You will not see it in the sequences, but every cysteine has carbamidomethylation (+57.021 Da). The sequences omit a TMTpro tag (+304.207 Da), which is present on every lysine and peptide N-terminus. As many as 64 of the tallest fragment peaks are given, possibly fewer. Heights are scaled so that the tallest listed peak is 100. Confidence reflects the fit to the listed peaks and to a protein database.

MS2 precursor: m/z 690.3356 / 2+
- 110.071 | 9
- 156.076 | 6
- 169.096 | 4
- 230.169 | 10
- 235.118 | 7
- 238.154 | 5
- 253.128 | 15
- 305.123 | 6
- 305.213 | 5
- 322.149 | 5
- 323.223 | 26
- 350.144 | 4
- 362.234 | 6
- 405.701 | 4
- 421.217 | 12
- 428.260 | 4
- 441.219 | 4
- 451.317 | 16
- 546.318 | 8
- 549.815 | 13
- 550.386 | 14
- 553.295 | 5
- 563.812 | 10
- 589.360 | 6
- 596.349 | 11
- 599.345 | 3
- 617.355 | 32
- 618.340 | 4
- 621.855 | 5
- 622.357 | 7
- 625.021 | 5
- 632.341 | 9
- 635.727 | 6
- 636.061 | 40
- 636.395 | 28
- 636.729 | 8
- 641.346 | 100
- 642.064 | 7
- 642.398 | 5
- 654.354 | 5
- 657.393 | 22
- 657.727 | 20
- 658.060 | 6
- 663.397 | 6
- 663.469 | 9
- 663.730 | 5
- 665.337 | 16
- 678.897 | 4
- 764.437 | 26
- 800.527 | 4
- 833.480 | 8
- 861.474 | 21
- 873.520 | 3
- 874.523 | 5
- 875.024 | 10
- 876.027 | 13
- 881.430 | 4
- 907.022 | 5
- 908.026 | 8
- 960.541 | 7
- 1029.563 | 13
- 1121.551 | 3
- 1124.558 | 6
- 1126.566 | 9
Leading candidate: GPSAPFVS[Phospho]PH
Estimated probability: 99%
Formula: C54[13C]7H92N13[15N]2O19P; Theoretical neutral mass: 1378.6607 Da; Precursor error: -2.9 ppm; Share of listed intensity explained: 39%; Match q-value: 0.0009; Precursor neutral mass: 1378.657 Da; Specificity: one end was not made by the enzyme; Stretches of unproven order: P2-S3, P5-F6
Assignments: H immonium (110.07), y_1 (156.08), y_2-H2O (235.12), y_2 (253.13), tag ion (305.21), y_3-H3PO4 (322.15), b_1 (362.23), y_4-H3PO4 (421.22), b_3 (546.32), a_4 (589.36), b_4-H2O (599.35), b_4 (617.36), precursor-H3PO4 2+ (641.35), y_6-H3PO4 (665.34), a_6 (833.48), b_6 (861.47), b_7 (960.54), b_8-H3PO4 (1029.56)

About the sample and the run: The proteins underwent trypsin digestion. Fragmentation mode: HCD.